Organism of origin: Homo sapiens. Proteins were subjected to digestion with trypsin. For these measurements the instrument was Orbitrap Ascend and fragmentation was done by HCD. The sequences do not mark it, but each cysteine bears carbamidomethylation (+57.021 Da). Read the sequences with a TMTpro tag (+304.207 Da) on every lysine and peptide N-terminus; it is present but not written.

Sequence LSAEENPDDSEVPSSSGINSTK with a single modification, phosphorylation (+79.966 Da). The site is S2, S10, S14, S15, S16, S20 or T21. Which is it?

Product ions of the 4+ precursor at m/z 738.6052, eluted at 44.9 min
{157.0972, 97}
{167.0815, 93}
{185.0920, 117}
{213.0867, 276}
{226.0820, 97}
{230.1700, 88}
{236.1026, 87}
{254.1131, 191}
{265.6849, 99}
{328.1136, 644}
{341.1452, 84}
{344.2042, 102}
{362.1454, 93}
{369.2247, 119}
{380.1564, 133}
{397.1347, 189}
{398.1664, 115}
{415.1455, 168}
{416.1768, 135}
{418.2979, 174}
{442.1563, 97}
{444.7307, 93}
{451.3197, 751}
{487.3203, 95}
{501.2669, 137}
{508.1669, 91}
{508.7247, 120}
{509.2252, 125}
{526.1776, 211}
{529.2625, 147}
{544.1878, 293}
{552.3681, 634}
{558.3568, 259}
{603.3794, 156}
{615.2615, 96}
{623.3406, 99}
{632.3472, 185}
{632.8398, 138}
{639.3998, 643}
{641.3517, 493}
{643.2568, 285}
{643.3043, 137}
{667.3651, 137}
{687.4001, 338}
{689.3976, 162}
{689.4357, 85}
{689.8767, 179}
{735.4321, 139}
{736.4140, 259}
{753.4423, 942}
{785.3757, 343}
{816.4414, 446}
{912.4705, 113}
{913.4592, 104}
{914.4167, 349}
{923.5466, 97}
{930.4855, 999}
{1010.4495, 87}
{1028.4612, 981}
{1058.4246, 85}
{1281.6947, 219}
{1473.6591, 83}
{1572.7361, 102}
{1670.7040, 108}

Checked against b_4 at 785.3757, b_5 at 914.4167 and b_6 at 1028.4612: S2 fits, no fit for S10. A modification at S2 accounts for y_10^2+ at 641.3517, b_5 at 914.4167 and b_6 at 1028.4612, whereas one at S14 does not. Fits S2, not S15: y_10^2+ at 641.3517, b_5 at 914.4167 and b_6 at 1028.4612. The modification is assigned to S2: LS(ph)AEENPDDSEVPSSSGINSTK.

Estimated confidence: very strong, 99%
Assignments:
internal-PS-CO 157.0972
internal-PS-H2O 167.0815
internal-PS 185.0920
internal-PD 213.0867
internal-PDD 328.1136
internal-ENP 341.1452
internal-PDDS 415.1455
internal-PSSSG 416.1768
b_1 418.2979
internal-NPDD 442.1563
y_1 451.3197
b_2-H3PO4 487.3203
internal-PSSSGI 529.2625
internal-PDDSE 544.1878
y_2 552.3681
b_3-H3PO4 558.3568
y_10-H2O^2+ 632.3472
y_10-NH3^2+ 632.8398
y_3 639.3998
y_10^2+ 641.3517
internal-PDDSEV 643.2568
b_4-H3PO4 687.4001
y_4-H2O 735.4321
y_4-NH3 736.4140
y_4 753.4423
b_4 785.3757
b_5-H3PO4 816.4414
b_5 914.4167
y_6 923.5466
b_6-H3PO4 930.4855
b_6-H2O 1010.4495
b_6 1028.4612
y_10 1281.6947
b_11-H3PO4 1473.6591
b_12-H3PO4 1572.7361
b_12 1670.7040